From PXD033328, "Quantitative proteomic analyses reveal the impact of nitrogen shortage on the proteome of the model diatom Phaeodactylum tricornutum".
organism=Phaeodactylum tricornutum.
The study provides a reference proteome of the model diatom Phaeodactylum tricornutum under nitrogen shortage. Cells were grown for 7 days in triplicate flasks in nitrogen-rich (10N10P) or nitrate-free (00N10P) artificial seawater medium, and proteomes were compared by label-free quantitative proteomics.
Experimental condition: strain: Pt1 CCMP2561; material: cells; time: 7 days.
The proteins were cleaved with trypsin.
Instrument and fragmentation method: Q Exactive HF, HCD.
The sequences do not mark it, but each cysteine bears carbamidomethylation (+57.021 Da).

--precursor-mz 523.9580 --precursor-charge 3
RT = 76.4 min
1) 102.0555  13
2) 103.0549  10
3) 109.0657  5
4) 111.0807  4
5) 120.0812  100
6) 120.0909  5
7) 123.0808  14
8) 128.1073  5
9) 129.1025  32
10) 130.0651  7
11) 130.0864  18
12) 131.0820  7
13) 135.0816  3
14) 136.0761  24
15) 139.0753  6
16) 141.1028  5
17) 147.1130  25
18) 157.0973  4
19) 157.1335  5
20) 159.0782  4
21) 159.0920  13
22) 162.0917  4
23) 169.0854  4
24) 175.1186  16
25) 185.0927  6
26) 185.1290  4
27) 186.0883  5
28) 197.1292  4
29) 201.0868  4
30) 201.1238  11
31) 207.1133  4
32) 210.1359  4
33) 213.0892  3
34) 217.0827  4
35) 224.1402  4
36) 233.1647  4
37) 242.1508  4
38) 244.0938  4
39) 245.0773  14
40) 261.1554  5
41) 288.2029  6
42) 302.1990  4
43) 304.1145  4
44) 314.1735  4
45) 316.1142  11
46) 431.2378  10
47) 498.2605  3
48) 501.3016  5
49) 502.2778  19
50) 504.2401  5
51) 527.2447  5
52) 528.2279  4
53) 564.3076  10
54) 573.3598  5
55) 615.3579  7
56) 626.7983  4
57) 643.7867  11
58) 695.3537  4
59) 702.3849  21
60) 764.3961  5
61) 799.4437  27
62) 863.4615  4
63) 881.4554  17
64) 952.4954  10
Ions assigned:
  175.1186 y1 +R
  431.2378 y4 +ANA
  502.2778 y5 +A
  615.3579 y6 +L
  702.3849 y7 +S
  799.4437 y8 +P
  242.1508 b2 +QL
  224.1402 b2-H2O
  527.2447 b5-H2O
  528.2279 b5-NH3
Best hit: QLSTDILPSLAANAR, 0.99
Modifications: none; Theoretical neutral mass: 1568.8522 Da; Intensity explained: 19%; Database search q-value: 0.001; Precursor neutral mass: 1568.852 Da